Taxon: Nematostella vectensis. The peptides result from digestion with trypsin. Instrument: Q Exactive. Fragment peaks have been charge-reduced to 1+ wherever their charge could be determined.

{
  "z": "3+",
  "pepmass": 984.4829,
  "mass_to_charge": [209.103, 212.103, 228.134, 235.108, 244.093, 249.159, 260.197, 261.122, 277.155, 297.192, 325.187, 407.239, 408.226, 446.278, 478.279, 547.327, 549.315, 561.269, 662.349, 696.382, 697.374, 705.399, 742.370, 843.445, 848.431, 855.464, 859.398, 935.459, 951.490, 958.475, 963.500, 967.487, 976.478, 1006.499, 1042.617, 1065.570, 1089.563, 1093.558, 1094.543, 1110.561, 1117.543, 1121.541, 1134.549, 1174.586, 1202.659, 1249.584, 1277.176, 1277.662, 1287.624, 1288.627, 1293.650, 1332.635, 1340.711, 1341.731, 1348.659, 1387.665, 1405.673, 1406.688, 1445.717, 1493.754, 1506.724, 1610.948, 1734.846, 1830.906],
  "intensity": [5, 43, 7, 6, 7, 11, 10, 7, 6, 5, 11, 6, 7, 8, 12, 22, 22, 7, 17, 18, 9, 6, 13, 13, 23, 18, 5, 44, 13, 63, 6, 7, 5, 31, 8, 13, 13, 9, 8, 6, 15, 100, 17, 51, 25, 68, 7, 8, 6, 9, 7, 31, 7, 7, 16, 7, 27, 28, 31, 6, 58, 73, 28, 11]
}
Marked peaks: int AH at 209.10, int PN at 212.10, int NI at 228.13, int DQ at 244.09, y2 at 260.20, int YP at 261.12, int PNI at 325.19, b4 at 407.24, y3 at 446.28, b5 at 478.28, y4 at 547.33, b6 at 549.32, b10^2 at 561.27, y5 at 662.35, b7 at 696.38, b8 at 843.45, y6 at 848.43, y7 at 935.46, b9 at 958.48, y8 at 1006.50, y9-NH3 at 1117.54, b10 at 1121.54, y9 at 1134.55, y10 at 1249.58, b12 at 1332.64, y11 at 1348.66, y12-H2O at 1387.67, y12 at 1405.67, y12+i at 1406.69, b13 at 1445.72, y13 at 1506.72, y16 at 1830.91
Assignment: VVAHAAFFDYPNITGVDQASWDTWLK
Match confidence: near certain
Formula: C139H195N33O39 | Calculated mass: 2950.4290 Da | Matched intensity: 66% | Cleavages seen: 20 of 25 | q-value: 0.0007 | Protein: Cilia- and flagella-associated protein 61 N-terminal domain-containing protein (NEMVEDRAFT_v1g245069, A7SG85) | Protein's organism: Nematostella vectensis | Neutral mass: 2950.427 Da | Order taken from the database: V1-H4, P11-N12, L25-K26